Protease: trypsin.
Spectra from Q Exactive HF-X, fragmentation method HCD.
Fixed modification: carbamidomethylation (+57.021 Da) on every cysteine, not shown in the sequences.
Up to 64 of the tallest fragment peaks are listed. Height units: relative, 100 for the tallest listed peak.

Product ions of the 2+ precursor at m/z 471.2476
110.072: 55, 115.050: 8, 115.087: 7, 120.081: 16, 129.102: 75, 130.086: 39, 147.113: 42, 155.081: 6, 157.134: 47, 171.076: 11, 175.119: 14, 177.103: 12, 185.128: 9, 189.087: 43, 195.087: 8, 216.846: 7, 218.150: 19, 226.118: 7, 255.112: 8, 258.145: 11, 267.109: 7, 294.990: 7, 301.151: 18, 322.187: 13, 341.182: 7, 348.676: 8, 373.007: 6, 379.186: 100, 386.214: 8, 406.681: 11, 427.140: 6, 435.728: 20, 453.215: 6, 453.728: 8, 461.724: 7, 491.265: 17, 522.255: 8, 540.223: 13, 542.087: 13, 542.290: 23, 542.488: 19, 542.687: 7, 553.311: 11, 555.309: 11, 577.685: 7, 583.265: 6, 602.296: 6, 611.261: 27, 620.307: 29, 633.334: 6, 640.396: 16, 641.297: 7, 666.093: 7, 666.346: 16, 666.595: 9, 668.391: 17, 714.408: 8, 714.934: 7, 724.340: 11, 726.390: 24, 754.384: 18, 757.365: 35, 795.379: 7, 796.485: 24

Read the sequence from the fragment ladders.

The precursor has m/z 471.2476 and charge 2+, which gives a neutral mass of 940.481 Da.

y series, read from the C-terminus, beginning at water plus a proton (19.018):
y1 147.113: +128.095 = K
y2 218.150: +71.037 = A
y4 491.265: +273.115 = possibly C(+57.02) + L/I, or S + W
y5 620.307: +129.042 = E
y6 757.365: +137.058 = H
Remaining mass between the last y ion and MH+: 184.12 = possibly A + L/I

Stepping through the b ions from the N-terminus, beginning from a proton (1.007):
b2 185.128: +184.121 = possibly A + L/I
b3 322.187: +137.059 = H
b5 611.261: +289.074 = possibly C(+57.02) + E
b6 724.340: +113.079 = L/I
b7 795.379: +71.039 = A
What remains between the final b ion and the whole peptide (MH+, less water)? 128.10 = K

The complement of y 491.265 lies 160.03 from b 611.261: C(+57.02)

Reading, N- to C-terminus: [184.121]HECLAK (unresolved stretches are given as masses). L = Leu or Ile.

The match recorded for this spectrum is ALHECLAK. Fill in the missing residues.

184.121 Da is AL, whose residues add up to 184.121.
The peptide's calculated mass is 940.480 Da.

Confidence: very strong
Peak assignments:
147.11 → y1
218.15 → y2
491.27 → y4
620.31 → y5
757.37 → y6
379.19 → y6^2+
435.73 → y7^2+
185.13 → b2
322.19 → b3
226.12 → b4^2+
611.26 → b5
724.34 → b6
795.38 → b7
129.10 → y1-18
130.09 → y1-17
602.30 → y5-18
157.13 → a2
583.27 → a5
267.11 → internal HE
427.14 → internal HEC
540.22 → internal LHEC
110.07 → imm(H)